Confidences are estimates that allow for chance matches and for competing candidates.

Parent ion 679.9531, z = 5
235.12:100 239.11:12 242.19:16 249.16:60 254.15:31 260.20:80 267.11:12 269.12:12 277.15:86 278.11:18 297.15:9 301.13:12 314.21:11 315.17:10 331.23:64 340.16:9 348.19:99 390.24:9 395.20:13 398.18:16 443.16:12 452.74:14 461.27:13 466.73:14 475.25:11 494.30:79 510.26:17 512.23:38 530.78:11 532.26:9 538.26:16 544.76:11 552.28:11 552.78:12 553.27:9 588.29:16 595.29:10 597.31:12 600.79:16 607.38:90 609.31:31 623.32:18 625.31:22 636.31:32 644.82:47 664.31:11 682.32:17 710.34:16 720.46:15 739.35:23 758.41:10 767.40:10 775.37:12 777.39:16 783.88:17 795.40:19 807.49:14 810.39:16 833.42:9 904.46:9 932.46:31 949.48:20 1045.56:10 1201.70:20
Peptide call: LSAEHGSLHK[Carbamyl]NAMFVPHYNLNANSIIYALK
Confidence: 0.90
Elemental formula: C153H235N43O43S; Matched intensity: 80%; Cleavages seen: 18 of 29; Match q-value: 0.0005; Precursor neutral mass: 3394.729 Da
Marked peaks:
| m/z | ion |
|---|---|
| 239.11 | int EH-CO |
| 242.19 | y2-H2O |
| 249.16 | int IY-CO |
| 254.15 | b3-H2O |
| 260.20 | y2 |
| 267.11 | int EH |
| 277.15 | int IY |
| 278.11 | int YN |
| 297.15 | int NSI-H2O |
| 301.13 | int HY |
| 314.21 | y3-NH3 |
| 315.17 | int NSI |
| 331.23 | y3 |
| 348.19 | int IYA |
| 390.24 | int IIY |
| 395.20 | int HGSL |
| 398.18 | int PHY |
| 461.27 | y8 2+ |
| 466.73 | b9 2+ |
| 494.30 | y4 |
| 510.26 | a5 |
| 512.23 | int PHYN |
| 538.26 | b5 |
| 552.28 | b10 2+ |
| 595.29 | b6 |
| 600.79 | b11-NH3 2+ |
| 607.38 | y5 |
| 609.31 | b11 2+ |
| 625.31 | int PHYNL |
| 636.31 | b12-NH3 2+ |
| 644.82 | b12 2+ |
| 664.31 | b7-H2O |
| 682.32 | b7 |
| 710.34 | b13 2+ |
| 720.46 | y6 |
| 739.35 | int PHYNLN |
| 775.37 | b14-NH3 2+ |
| 777.39 | b8-H2O |
| 783.88 | b14 2+ |
| 795.40 | b8 |
| 807.49 | y7 |
| 833.42 | b15 2+ |
| 904.46 | a9 |
| 932.46 | b9 |
| 1045.56 | y18-H2O 2+ |
| 1201.70 | y11-H2O |

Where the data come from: The sample was digested using trypsin. Fragmentation | HCD.